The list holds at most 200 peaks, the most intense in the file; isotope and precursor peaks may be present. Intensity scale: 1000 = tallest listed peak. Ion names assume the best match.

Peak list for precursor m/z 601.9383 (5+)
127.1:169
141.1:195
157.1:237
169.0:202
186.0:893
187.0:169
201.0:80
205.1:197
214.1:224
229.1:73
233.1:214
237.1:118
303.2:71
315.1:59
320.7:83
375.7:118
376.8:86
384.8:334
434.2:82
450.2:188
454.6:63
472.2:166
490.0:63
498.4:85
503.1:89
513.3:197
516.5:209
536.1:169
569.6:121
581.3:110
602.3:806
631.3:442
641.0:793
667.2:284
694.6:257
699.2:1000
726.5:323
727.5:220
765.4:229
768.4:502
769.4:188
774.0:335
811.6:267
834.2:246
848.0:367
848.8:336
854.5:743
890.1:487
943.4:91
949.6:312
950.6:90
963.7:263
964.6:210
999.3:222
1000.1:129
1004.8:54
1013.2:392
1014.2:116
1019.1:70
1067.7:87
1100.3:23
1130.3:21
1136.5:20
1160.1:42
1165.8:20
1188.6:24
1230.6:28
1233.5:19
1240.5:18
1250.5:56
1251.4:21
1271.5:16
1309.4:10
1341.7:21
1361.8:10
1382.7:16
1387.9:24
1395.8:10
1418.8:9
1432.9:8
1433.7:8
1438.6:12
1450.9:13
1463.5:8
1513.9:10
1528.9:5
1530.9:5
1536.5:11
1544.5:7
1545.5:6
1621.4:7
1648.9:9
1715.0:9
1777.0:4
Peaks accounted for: {"186.0": "a2", "854.5": "y22^3", "768.4": "y6", "890.1": "b16^2", "631.3": "y5", "384.8": "y6^2", "765.4": "y19^3", "214.1": "b2", "513.3": "y4-NH3", "769.4": "y6+i", "434.2": "y7^2", "303.2": "y2", "315.1": "b3", "1387.9": "y24-H2O^2"}
Top hit: NVTMPAVFRAPIRPDIVNFVHTNLRK (prob. 99%)
Monoisotopic mass: 3004.6545 Da | Matched intensity: 29% | Cleavages seen: 9 of 25 | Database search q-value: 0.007 | Taxon: Xenopus laevis | Precursor neutral mass: 3004.655 Da | Residues the ladder does not order: N1-V2, P5-V7, F8-I16, V17-F19, T22-L24, R25-K26

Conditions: Sample species: Xenopus laevis. Sample conditions: material: egg extract; extract: biotinylated H3.3 N-terminal tail peptide pull-down, streptavidin beads. Protease used: trypsin. MS/MS on Orbitrap Fusion, fragmentation by HCD. Low-resolution MS/MS; allow 0.5 m/z on fragment masses.